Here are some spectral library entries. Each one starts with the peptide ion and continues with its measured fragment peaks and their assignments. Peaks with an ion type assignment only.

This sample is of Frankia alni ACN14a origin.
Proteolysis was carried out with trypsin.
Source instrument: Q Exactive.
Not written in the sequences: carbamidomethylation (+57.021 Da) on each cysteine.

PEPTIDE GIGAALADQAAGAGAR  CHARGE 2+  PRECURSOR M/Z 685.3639
1199.616	15% y(14)
1071.553	38% y(12)
1000.517	54% y(11)
887.434	100% y(10)
816.396	58% y(9)
701.368	39% y(8)
573.310	21% y(7)
502.273	23% y(6)
431.237	21% y(5)
370.209	28% b(5)
342.214	29% a(5)
299.171	12% b(4)
271.177	16% a(4)
257.125	24% AGAG internal
228.134	30% b(3)
200.103	18% QA internal
175.119	22% y(1)
171.113	20% b(2)
143.118	31% a(2)
Confidence: 99%

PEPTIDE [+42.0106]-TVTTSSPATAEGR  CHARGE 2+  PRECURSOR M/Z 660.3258
1077.518	30% y(11)
976.470	49% y(10)
875.423	80% y(9)
788.391	49% y(8)
770.385	5% y(8)-H2O
701.358	100% y(7)
684.326	5% y(7)-NH3
604.305	6% y(6)
533.268	9% y(5)
514.251	9% b(5)-H2O
432.220	7% y(4)
427.219	44% b(4)-H2O
361.183	5% y(3)
351.184	9% y(7)++
344.182	24% b(3)
326.171	37% b(3)-H2O
316.187	5% a(3)
272.124	4% SSP internal
243.134	19% b(2)
232.141	18% y(2)
225.124	65% b(2)-H2O
203.103	7% TT internal
201.123	7% VT internal
185.092	21% SP internal
183.113	9% VT-H2O internal
175.107	5% TT-CO internal
173.129	8% VT-CO internal
157.097	6% SP-CO internal
Confidence: 99%

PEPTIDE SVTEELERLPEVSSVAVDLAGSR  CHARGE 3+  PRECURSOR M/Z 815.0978
1283.650	29% b(11)
1129.082	27% y(21)++
1061.557	40% y(11)
1057.555	55% b(9)
1014.039	12% y(19)++
974.531	25% y(10)
949.521	12% y(18)++
944.471	25% b(8)
887.496	26% y(9)
788.427	100% y(8)
717.390	51% y(7)
618.321	40% y(6)
503.294	38% y(5)
390.210	14% y(4)
326.171	14% PEV internal
319.173	15% y(3)
227.103	23% PE internal
201.124	25% VT internal
187.108	21% b(2)
175.119	26% y(1)
Confidence: 99%

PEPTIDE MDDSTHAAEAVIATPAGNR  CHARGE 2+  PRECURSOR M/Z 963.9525
1413.621	6% b(14)
1377.721	20% y(14)
1312.588	12% b(13)
1240.666	82% y(13)
1169.629	100% y(12)
1128.463	31% b(11)
1098.592	52% y(11)
1029.394	31% b(10)
969.549	52% y(10)
958.359	29% b(9)
955.446	15% precursor-NH3++
954.943	11% precursor-H2O++
898.513	35% y(9)
840.915	10% y(17)++
829.315	25% b(8)
799.443	58% y(8)
758.277	53% b(7)
740.267	6% b(7)-H2O
730.284	18% a(7)
689.365	25% y(14)++
687.240	31% b(6)
686.359	50% y(7)
680.354	5% y(14)-H2O++
669.227	14% b(6)-H2O
659.245	25% a(6)
615.321	31% y(6)
532.170	5% b(5)-H2O
514.273	64% y(5)
497.246	10% y(5)-NH3
409.183	4% HAAE internal
362.102	5% b(3)
346.184	5% y(3)
209.103	14% HA internal
175.119	10% y(1)
Confidence: 99%

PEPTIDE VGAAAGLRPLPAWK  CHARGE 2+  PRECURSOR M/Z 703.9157
1260.716	31% b(13)
1232.721	23% a(13)
1179.697	18% y(11)
1108.669	28% y(10)
1074.646	86% b(12)
1037.625	36% y(9)
906.560	48% b(10)
878.561	23% a(10)
711.416	16% y(6)
696.420	20% b(8)
654.387	23% y(13)++
625.874	14% y(12)++
501.282	43% y(4)
333.192	61% y(2)
299.171	14% b(4)
271.175	14% a(4)
271.139	18% GAAA internal
228.135	43% b(3)
159.091	100% imm W
157.097	31% b(2)
147.113	54% y(1)
130.087	36% y(1)-NH3
129.103	49% a(2)
Confidence: 99%